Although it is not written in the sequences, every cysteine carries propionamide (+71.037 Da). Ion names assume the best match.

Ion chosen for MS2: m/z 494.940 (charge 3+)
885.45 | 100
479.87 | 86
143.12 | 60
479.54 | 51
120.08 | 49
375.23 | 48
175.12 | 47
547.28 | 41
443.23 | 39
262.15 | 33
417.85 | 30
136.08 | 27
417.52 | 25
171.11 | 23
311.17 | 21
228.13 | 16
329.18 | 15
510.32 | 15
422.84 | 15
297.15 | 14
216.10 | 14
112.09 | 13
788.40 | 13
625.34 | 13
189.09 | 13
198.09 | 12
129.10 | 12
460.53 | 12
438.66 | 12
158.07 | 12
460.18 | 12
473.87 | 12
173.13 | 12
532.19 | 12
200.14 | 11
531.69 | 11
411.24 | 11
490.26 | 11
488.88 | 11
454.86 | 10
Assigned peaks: y1 at 175.12, y3 at 411.24, y4 at 510.32, y5 at 625.34, y6 at 788.40, y7 at 885.45, y7^2+ at 443.23, b2 at 171.11, a2 at 143.12, int. INT-H2O at 311.17, int. INT at 329.18, imm(R-NH3) at 112.09, imm(Y) at 136.08
Peptide matches:
#1 AVINTVPYDVVHR (confident)
Modified residues: none
Calculated monoisotopic mass: 1481.7991 Da
Backbone bonds with an ion: 7 of 12
Protein match: Trimethyllysine dioxygenase, mitochondrial (TMLHE, Q9NVH6)
Species: Homo sapiens
Measured neutral mass: 1481.798 Da

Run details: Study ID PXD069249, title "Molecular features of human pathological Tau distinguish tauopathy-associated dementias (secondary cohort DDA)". The sample was prepared from Homo sapiens. Pathological Tau was isolated from post-mortem brain tissue of people with different tauopathies to find disease-specific molecular features. This subset compares progressive supranuclear palsy, corticobasal degeneration and Pick's disease in one brain region (Brodmann area 39). Brain homogenised, sarkosyl-insoluble fraction isolated, FASP digestion with trypsin, C18 desalting; nanoLC (120 min gradient, C18) on Q Exactive, label-free DDA with HCD. Proteins were digested with trypsin. Mass spectrometer: Q Exactive HF. Fragmentation method: HCD.